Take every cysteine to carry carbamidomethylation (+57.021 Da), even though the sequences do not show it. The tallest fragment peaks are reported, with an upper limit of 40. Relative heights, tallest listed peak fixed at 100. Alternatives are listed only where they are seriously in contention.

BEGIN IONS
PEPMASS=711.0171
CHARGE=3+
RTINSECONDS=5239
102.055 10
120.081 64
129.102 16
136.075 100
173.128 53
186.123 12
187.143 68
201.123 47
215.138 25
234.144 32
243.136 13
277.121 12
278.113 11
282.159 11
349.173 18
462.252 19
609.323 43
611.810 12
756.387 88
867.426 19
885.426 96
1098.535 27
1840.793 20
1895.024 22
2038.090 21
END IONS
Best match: SLIGNENAAYNVEFFLDSK 90%
Modified residues: none; Elemental formula: C96H143N23O32; Explained intensity: 75%; Observed mass: 2130.029 Da; Residues the ladder does not order: S1-L2, I3-Y10, N11-V12, S18-K19
Matched peaks: 136.075 imm Y, 885.426 y7, 756.387 y6, 120.081 imm F, 173.128 a2, 201.123 b2, 609.323 y5, 234.144 y2, 1098.535 y9, 462.252 y4, 867.426 y7-H2O, 349.173 y3, 129.102 y1-H2O, 278.113 internal YN, 102.055 imm E

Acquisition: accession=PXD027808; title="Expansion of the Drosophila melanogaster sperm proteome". The sample was obtained from Drosophila melanogaster. Conditions of this sample: strain: w1118; material: sperm from seminal vesicles; time: 7 days old; medium: cornmeal medium. Peptides were generated by digestion with trypsin. Which instrument? Q Exactive.